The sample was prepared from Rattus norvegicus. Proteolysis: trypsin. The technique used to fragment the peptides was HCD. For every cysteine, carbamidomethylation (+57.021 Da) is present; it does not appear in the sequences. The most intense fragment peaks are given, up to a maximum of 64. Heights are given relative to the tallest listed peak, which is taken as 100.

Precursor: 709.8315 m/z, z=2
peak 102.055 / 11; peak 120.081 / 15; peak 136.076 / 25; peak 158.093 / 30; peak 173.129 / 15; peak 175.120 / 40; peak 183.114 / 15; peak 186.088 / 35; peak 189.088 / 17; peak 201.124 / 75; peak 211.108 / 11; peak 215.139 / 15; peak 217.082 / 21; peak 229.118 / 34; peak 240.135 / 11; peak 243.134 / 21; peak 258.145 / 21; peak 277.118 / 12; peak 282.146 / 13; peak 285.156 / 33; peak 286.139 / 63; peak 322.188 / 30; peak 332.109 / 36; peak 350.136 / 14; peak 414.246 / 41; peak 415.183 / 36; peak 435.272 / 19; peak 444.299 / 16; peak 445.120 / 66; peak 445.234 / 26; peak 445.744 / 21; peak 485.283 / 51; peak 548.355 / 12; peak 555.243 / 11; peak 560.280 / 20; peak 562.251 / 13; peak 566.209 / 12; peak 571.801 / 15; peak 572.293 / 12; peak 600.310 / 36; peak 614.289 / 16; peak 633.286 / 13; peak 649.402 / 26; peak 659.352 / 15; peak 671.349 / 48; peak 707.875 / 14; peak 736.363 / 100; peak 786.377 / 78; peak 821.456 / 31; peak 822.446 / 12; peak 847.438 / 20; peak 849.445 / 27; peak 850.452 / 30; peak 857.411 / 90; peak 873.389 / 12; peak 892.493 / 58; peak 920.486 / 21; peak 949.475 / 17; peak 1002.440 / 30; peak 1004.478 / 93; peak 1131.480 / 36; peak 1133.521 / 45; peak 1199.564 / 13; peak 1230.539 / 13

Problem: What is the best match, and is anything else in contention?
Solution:
  DGLEFADADAPAAR (firm)

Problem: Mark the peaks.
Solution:
mz,ion
102.055,immonium E
120.081,immonium F
158.093,y1-NH3
175.120,y1
240.135,APA internal
258.145,a3
286.139,b3
414.246,y4
415.183,b4
485.283,y5
562.251,b5
600.310,y6
633.286,b6
671.349,y7
786.377,y8
857.411,y9
1004.478,y10
1133.521,y11

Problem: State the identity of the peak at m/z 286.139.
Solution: Peak m/z 286.139 -> b3: the first 3 residues (DGL), charge 1+.

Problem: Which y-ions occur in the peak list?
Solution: y1, y4, y5, y6, y7, y8, y9, y10 and y11.